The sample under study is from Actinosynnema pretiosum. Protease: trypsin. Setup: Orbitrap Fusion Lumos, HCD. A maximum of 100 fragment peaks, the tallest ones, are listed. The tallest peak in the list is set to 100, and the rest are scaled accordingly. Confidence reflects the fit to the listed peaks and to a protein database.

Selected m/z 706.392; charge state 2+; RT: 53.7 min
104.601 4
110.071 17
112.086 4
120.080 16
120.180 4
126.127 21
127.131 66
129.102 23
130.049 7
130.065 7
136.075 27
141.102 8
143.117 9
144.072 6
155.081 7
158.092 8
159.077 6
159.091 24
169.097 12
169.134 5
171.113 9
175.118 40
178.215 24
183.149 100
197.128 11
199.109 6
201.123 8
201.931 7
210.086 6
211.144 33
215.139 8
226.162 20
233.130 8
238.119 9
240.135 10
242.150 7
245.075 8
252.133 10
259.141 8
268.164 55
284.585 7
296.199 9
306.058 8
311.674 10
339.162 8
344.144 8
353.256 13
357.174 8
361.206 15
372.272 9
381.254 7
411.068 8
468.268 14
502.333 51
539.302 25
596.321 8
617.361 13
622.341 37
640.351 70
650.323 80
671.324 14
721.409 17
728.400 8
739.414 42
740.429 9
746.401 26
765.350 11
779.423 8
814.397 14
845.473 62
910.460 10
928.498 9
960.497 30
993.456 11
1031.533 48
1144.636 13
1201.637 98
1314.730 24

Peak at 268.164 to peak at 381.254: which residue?
The gap is 113.090, which matches leucine or isoleucine (L/I), residue mass 113.084.

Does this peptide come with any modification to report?
Modifications to report: none.

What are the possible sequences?
PIGLADVEDILTR
Assignment confidence: confident, 99%

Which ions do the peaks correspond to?
y1 = 175.12; y4 = 502.33; y5 = 617.36; y6 = 746.40; y7 = 845.47; y8 = 960.50; y9 = 1031.53; y10 = 1144.64; y11 = 1201.64; y12 = 1314.73; b2 = 211.14; b3 = 268.16; b4 = 381.25; b9 = 910.46; y1-NH3 = 158.09; y2-NH3 = 259.14; y6-H2O = 728.40; a2 = 183.15; a4 = 353.26; int(IG-CO) = 143.12; int(IG) = 171.11; int(LT-H2O) = 197.13; int(LT) = 215.14; int(GLA) = 242.15; int(ED) = 245.08; int(DVE) = 344.14; int(GLAD) = 357.17; R-NH3 immonium = 112.09

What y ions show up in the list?
y1, y4, y5, y6, y7, y8, y9, y10, y11 and y12.

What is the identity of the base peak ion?
m/z 183.149: a2, the first 2 residues (PI), charge 1+, minus CO.

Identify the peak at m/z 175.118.
The peak at m/z 175.118 is the ion y1, which here means the last residue (R), charge 1+.